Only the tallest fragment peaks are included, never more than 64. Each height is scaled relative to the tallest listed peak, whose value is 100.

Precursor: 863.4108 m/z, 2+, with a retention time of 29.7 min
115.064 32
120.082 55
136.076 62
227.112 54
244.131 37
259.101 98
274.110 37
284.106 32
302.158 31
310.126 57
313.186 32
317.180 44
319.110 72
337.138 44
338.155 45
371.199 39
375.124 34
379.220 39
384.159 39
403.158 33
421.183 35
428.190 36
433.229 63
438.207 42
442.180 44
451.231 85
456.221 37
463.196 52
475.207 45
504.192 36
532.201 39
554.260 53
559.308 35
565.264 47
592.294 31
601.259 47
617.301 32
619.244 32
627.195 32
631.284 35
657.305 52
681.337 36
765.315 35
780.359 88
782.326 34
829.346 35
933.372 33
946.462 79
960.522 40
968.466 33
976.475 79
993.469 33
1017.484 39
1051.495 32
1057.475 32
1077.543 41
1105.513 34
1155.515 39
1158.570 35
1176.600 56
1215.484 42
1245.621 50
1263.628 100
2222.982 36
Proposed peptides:
1. KDYFPEPVTVSWNSG	almost certain, 99%
Chemical formula: C80H112N18O25 | Explained intensity: 34% | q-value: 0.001 | Residues the ladder does not order: K1-D2, Y3-F4, P5-E6, P7-V8, W12-G15
Peak annotations: b11 1263.628, y3-H2O 259.101, b6 780.359, y9 946.462, b8 976.475, imm(Y) 136.076, b10 1176.600, imm(F) 120.082, b4 554.260, y4 463.196, b11-H2O 1245.621, b9 1077.543, y11-NH3 1155.515, b2 244.131, b10-H2O 1158.570, y6-H2O 631.284, y10-H2O 1057.475

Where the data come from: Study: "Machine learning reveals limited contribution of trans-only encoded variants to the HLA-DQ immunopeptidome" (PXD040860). Sample species: Homo sapiens. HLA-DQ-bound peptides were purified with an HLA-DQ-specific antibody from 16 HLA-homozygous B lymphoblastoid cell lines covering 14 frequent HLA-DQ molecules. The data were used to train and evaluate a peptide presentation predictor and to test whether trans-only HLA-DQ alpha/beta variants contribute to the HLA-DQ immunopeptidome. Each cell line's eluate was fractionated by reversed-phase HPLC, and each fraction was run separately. Sample conditions: run type: fraction series; strain: IHW09031; material: HLA-homozygous B lymphoblastoid cells; medium: RPMI with 15% fetal bovine serum and sodium pyruvate; extract: HLA-DQ-bound peptides (SPVL3 antibody affinity eluate); fraction: RP-HPLC fraction 23. Digestion: none; peptides measured without protease treatment. The data come from TripleTOF 5600.